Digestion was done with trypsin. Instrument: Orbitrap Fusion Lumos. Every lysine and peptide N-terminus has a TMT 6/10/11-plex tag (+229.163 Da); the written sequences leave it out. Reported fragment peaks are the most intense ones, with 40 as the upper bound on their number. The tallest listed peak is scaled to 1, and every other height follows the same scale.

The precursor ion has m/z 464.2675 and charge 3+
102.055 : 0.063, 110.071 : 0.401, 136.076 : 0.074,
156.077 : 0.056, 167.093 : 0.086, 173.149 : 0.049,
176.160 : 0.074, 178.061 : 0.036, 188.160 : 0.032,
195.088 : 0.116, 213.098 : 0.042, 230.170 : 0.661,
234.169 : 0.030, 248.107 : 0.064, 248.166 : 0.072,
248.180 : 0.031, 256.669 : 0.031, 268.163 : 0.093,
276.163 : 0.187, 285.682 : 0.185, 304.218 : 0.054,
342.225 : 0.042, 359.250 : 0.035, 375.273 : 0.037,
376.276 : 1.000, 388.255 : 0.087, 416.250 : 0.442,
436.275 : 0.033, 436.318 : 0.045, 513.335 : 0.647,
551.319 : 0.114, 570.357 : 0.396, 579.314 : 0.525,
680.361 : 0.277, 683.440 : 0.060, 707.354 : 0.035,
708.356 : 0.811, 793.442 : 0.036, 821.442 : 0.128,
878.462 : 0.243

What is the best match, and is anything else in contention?
WYELGHK (secure)

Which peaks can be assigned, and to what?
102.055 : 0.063 immonium E, 110.071 : 0.401 immonium H, 136.076 : 0.074 immonium Y,
156.077 : 0.056 unassigned, 167.093 : 0.086 int. GH-CO, 173.149 : 0.049 unassigned,
176.160 : 0.074 unassigned, 178.061 : 0.036 unassigned, 188.160 : 0.032 unassigned,
195.088 : 0.116 int. GH, 213.098 : 0.042 unassigned, 230.170 : 0.661 tag ion,
234.169 : 0.030 unassigned, 248.107 : 0.064 unassigned, 248.166 : 0.072 unassigned,
248.180 : 0.031 unassigned, 256.669 : 0.031 unassigned, 268.163 : 0.093 unassigned,
276.163 : 0.187 unassigned, 285.682 : 0.185 y3++, 304.218 : 0.054 unassigned,
342.225 : 0.042 y4++, 359.250 : 0.035 y1-NH3, 375.273 : 0.037 unassigned,
376.276 : 1.000 y1, 388.255 : 0.087 a1, 416.250 : 0.442 b1,
436.275 : 0.033 unassigned, 436.318 : 0.045 unassigned, 513.335 : 0.647 y2,
551.319 : 0.114 a2, 570.357 : 0.396 y3, 579.314 : 0.525 b2,
680.361 : 0.277 a3, 683.440 : 0.060 y4, 707.354 : 0.035 unassigned,
708.356 : 0.811 b3, 793.442 : 0.036 a4, 821.442 : 0.128 b4,
878.462 : 0.243 b5